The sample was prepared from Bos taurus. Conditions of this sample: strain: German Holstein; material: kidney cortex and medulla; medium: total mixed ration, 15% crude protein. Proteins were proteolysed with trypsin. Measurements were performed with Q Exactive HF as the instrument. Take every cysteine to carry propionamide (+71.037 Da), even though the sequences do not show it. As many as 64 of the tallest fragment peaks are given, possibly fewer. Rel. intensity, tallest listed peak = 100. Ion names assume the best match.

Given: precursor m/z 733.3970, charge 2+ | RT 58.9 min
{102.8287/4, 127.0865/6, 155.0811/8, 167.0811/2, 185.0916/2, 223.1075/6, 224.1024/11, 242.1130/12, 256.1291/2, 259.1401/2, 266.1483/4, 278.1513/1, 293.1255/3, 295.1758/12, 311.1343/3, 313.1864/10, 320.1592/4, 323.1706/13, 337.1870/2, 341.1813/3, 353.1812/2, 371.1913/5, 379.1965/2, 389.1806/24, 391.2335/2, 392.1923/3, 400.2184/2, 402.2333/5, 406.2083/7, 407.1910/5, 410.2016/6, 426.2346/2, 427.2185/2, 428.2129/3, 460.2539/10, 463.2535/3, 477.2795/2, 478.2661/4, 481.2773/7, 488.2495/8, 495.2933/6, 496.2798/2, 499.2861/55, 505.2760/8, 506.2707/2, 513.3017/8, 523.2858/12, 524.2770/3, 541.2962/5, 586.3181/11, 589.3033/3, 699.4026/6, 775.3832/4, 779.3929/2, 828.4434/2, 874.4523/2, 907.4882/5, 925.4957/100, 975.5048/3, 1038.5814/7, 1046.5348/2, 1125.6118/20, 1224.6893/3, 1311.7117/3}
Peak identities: 127.0865 a2 | 155.0811 b2 | 167.0811 internal-PS-H2O | 185.0916 internal-PS | 224.1024 b3-H2O | 242.1130 b3 | 256.1291 internal-PGT | 313.1864 a4 | 323.1706 b4-H2O | 341.1813 b4 | 353.1812 internal-PPGT | 371.1913 internal-PSVS | 400.2184 a5 | 402.2333 y4 | 406.2083 y8-NH3²⁺ | 410.2016 b5-H2O | 427.2185 internal-SIPE | 428.2129 b5 | 463.2535 y9²⁺ | 481.2773 y5-H2O | 499.2861 y5 | 513.3017 a6 | 523.2858 b6-H2O | 541.2962 b6 | 586.3181 y6 | 699.4026 y7 | 828.4434 y8 | 907.4882 y9-H2O | 925.4957 y9 | 1038.5814 y10 | 1125.6118 y11 | 1224.6893 y12 | 1311.7117 y13
Candidates, best first: {"GPSVSIPELSPPGTK": "99%"}
Modified residues: none | Chemical formula: C65H108N16O22 | Calculated mass: 1464.7824 Da | Precursor mass error: -2.0 ppm | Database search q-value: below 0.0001 | Taxon: Bos taurus